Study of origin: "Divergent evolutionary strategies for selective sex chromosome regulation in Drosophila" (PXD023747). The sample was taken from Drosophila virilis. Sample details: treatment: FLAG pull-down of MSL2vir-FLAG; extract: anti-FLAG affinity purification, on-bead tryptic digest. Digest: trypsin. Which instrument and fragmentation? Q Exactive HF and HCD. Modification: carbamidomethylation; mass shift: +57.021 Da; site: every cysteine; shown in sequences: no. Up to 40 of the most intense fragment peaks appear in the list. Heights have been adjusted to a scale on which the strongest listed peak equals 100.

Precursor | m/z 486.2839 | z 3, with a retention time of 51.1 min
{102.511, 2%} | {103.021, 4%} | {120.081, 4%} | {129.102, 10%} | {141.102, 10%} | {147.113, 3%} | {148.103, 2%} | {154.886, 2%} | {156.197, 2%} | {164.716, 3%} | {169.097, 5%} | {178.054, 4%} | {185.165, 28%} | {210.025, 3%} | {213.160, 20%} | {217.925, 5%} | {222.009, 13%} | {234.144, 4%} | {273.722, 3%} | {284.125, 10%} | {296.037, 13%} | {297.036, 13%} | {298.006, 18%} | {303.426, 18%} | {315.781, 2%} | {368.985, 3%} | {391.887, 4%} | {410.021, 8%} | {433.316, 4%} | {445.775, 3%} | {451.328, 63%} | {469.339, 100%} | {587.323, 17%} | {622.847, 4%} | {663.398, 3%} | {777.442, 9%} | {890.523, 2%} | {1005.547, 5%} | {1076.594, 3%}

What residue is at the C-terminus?
K, lysine.

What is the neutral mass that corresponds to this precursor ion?
Subtract 1.00728 from the m/z and multiply the result by 3: 1455.830 Da.

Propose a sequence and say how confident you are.
VLAPADLNSTKLSK
ID confidence: 99%

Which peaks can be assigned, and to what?
129.102 -> y1-H2O; 147.113 -> y1; 185.165 -> a2; 213.160 -> b2; 234.144 -> y2; 284.125 -> internal-PAD; 391.887 -> y11(3+); 445.775 -> y8(2+); 587.323 -> y11(2+); 622.847 -> y12(2+); 663.398 -> y6; 777.442 -> y7; 890.523 -> y8; 1005.547 -> y9; 1076.594 -> y10